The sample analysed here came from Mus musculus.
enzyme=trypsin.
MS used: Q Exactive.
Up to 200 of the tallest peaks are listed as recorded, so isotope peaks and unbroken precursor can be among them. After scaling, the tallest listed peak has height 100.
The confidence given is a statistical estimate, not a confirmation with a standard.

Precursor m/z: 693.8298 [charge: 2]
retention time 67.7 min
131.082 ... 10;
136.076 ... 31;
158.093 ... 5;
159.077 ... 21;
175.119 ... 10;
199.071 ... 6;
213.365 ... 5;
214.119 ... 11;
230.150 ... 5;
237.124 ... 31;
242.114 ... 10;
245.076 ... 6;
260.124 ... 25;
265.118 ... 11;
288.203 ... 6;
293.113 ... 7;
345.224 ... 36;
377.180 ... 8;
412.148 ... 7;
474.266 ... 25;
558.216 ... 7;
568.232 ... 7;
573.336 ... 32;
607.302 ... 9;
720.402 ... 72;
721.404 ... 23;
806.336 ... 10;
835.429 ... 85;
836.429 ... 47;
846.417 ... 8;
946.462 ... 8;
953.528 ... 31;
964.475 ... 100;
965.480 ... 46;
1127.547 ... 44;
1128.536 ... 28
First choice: TGTYEDFVEGLR (secure, 99%)
Modified residues: none; Precursor mass error: -0.9 ppm; Backbone bonds with an ion: 10 of 11; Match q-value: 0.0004; Protein match: Myosin light chain 3 (Myl3, P09542); Location: 136-147; Organism: Mus musculus; Precursor neutral mass: 1385.645 Da; Termini: one end was not made by the enzyme; Order not fixed by the main ion series: T1-G2
Ions assigned:
m/z 131.082: a2
m/z 136.076: Y immonium
m/z 158.093: y1-17
m/z 159.077: b2
m/z 175.119: y1
m/z 237.124: internal TY-28
m/z 242.114: b3-18
m/z 245.076: internal ED
m/z 260.124: b3
m/z 265.118: internal TY
m/z 288.203: y2
m/z 293.113: internal YE
m/z 345.224: y3
m/z 474.266: y4
m/z 573.336: y5
m/z 720.402: y6
m/z 721.404: y6 13C
m/z 835.429: y7
m/z 836.429: y7 13C
m/z 946.462: y8-18
m/z 964.475: y8
m/z 965.480: y8 13C
m/z 1127.547: y9